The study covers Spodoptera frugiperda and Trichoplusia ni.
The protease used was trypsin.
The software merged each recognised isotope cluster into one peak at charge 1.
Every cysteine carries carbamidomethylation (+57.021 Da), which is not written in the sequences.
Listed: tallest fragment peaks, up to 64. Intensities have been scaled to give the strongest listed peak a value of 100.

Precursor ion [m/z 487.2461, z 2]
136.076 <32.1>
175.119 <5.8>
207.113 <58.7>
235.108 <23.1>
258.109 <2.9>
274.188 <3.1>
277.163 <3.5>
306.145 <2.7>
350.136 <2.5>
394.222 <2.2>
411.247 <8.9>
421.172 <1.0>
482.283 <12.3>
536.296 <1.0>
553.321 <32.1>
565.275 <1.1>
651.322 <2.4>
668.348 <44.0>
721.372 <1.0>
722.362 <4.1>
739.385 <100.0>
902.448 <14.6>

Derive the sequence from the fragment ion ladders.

Converting the precursor at m/z 487.2461 (2+) to neutral mass gives 972.478 Da.

y ladder, starting at 19.018 for water plus a proton, read from the C-terminus:
y1 175.119: +156.101 = R
y2 274.188: +99.069 = V
y3 411.247: +137.059 = H
y4 482.283: +71.036 = A
y5 553.321: +71.038 = A
y6 668.348: +115.027 = D
y7 739.385: +71.037 = A
y8 902.448: +163.063 = Y
From the last y ion to the whole peptide (MH+): 71.04 = A

Start at 1.007 (a proton) and follow the b series from the N-terminus:
b2 235.108: +234.101 = tentatively A + Y, or F + S, or H + P, order unknown
b3 306.145: +71.037 = A
b4 421.172: +115.027 = D

It matches AYADAAHVR, which is 972.478 Da by calculation.

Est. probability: 0.99
Labelled peaks:
imm Y 136.076
y1 175.119
a2 207.113
b2 235.108
int. ADA 258.109
y2 274.188
y5++ 277.163
b3 306.145
int. YAD 350.136
y3-NH3 394.222
y3 411.247
b4 421.172
y4 482.283
y5-NH3 536.296
y5 553.321
y6-NH3 651.322
y6 668.348
y7-H2O 721.372
y7-NH3 722.362
y7 739.385
y8 902.448